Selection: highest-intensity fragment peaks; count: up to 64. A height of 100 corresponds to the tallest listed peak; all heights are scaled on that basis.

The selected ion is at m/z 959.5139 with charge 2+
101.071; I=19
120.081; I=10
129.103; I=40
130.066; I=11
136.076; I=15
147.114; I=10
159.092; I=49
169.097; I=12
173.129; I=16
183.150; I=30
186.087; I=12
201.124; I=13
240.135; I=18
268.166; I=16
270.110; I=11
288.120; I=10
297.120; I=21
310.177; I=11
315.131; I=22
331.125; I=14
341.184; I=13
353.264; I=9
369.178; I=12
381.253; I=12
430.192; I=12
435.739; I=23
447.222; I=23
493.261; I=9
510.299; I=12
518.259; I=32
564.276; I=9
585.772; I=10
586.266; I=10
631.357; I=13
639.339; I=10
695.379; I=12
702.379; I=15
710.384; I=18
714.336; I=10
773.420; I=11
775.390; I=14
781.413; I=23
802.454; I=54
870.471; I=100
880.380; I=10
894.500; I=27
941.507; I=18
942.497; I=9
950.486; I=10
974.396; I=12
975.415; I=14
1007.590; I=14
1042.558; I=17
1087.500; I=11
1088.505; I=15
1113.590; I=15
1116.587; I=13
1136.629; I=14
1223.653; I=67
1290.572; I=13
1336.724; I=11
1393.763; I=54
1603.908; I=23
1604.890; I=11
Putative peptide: EGQPIGISEILAAETVYK
Confidence in the match: firm, 99%
Alternative assignments: nothing close
Mods: none | Explained intensity: 43% | Backbone bonds with an ion: 13 of 17 | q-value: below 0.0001 | Taxon: Methanococcus maripaludis | Measured neutral mass: 1917.013 Da | Order taken from the database: E1-Q3, P4-I5, T15-V16
Interpreted peaks:
- imm Q, 101.071
- y(1)-H2O+, 129.103
- imm Y, 136.076
- y(1)+, 147.114
- int PIG, 268.166
- b(3)-H2O+, 297.120
- y(2)+, 310.177
- b(3)+, 315.131
- int PIGI, 381.253
- y(4)-NH3+, 493.261
- y(4)+, 510.299
- b(6)-H2O+, 564.276
- y(5)+, 639.339
- b(7)+, 695.379
- y(6)+, 710.384
- y(7)+, 781.413
- y(15)++, 802.454
- y(8)+, 894.500
- y(9)+, 1007.590
- y(10)+, 1136.629
- y(11)+, 1223.653
- y(12)+, 1336.724
- y(13)+, 1393.763
- y(15)+, 1603.908
Probable co-eluting peptide: EGTVEDGSAQITVSASAESDEIKDLWATAPAAIAGQDK, 4+, precursor 958.72. Ions: b(3)+ 288.120, y(4)+ 447.222, y(5)+ 518.259, y(7)+ 702.379, y(8)+ 773.420, y(9)+ 870.471, y(10)+ 941.507, y(11)+ 1042.558, b(11)+ 1087.500, y(12)+ 1113.590

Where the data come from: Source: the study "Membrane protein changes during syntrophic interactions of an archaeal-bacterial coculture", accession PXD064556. Organisms in this study: Nitratidesulfovibrio vulgaris str. Hildenborough and Methanococcus maripaludis S2. Sample conditions: treatment: monoculture; material: whole cells; medium: CCMA medium, anaerobic, 37 °C; time: stationary phase. Proteins were subjected to digestion with trypsin. Recorded with HCD fragmentation (instrument: Orbitrap Exploris 480).